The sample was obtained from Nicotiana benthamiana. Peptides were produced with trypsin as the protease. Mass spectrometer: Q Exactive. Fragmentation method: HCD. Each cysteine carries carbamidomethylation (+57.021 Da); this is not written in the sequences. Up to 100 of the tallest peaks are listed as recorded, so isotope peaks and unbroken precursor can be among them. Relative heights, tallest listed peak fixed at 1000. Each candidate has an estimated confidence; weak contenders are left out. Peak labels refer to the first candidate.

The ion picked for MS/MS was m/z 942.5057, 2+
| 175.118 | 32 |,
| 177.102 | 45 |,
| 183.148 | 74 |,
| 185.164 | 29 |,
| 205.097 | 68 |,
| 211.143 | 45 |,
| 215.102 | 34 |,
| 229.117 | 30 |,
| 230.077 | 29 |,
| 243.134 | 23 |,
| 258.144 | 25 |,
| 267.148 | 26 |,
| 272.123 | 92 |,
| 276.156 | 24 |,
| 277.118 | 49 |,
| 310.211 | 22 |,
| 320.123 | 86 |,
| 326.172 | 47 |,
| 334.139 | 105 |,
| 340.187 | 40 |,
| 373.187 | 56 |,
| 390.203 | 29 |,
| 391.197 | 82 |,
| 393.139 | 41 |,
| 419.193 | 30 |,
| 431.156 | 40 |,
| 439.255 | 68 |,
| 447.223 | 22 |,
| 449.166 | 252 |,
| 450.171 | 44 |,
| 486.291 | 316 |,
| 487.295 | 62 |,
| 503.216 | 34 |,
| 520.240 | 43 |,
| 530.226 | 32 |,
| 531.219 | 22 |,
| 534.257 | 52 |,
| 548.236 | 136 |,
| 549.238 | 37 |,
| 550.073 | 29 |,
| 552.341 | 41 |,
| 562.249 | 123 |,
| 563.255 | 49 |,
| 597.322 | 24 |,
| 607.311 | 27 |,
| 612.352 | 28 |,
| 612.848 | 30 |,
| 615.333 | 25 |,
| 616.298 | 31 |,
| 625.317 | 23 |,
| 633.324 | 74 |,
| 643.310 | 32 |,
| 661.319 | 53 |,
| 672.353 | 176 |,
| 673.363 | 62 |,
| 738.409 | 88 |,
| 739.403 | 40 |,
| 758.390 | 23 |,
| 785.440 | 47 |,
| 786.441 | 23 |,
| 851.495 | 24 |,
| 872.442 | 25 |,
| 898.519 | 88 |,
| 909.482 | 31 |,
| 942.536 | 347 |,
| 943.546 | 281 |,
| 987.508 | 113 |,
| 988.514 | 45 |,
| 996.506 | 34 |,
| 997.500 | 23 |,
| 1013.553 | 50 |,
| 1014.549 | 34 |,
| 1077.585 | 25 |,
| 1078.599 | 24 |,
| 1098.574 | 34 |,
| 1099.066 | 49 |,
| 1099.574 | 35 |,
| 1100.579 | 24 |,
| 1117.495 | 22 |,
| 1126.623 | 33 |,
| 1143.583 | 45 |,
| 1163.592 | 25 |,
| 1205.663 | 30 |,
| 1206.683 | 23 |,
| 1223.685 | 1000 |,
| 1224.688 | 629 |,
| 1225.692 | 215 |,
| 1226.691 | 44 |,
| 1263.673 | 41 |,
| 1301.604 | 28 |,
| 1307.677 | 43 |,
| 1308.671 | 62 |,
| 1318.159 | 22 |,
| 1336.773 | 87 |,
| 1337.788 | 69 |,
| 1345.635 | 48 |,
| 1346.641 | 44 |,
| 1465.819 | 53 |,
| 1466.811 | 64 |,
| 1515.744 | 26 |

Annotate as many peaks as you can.
GF-CO internal at 177.102; IP-CO internal at 183.148; GF internal at 205.097; IP internal at 211.143; b2 at 215.102; LD internal at 229.117; EI internal at 243.134; y2-H2O at 258.144; b3 at 272.123; y2 at 276.156; FE internal at 277.118; DGF internal at 320.123; PLD internal at 326.172; GFE internal at 334.139; EIP internal at 340.187; FEI internal at 390.203; a4 at 391.197; b4 at 419.193; IPLD internal at 439.255; GFEI internal at 447.223; DGFE internal at 449.166; DGFE internal iso1 at 450.171; y4 at 486.291; y4 iso1 at 487.295; a5 at 520.240; b5-H2O at 530.226; b5 at 548.236; b5 iso1 at 549.238; PLDLI internal at 552.341; y5-H2O at 597.322; y11^2 at 612.352; y11^2 iso1 at 612.848; y5 at 615.333; a6 at 633.324; b6-H2O at 643.310; b6 at 661.319; y6 at 672.353; y7 at 785.440; y7 iso1 at 786.441; y8 at 898.519; y9 at 1013.553; y9 iso1 at 1014.549; y10 at 1126.623; y11-H2O at 1205.663; y11 at 1223.685; y11 iso1 at 1224.688; y11 iso2 at 1225.692; y11 iso3 at 1226.691; y12 at 1336.773; y12 iso1 at 1337.788; y13 at 1465.819; y13 iso1 at 1466.811

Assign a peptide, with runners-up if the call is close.
VDGFEIPLDLIGEPLEK, 0.99

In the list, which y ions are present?
y2, y4, y5, y6, y7, y8, y9, y10, y11, y12 and y13.

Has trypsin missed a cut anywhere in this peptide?
It has none.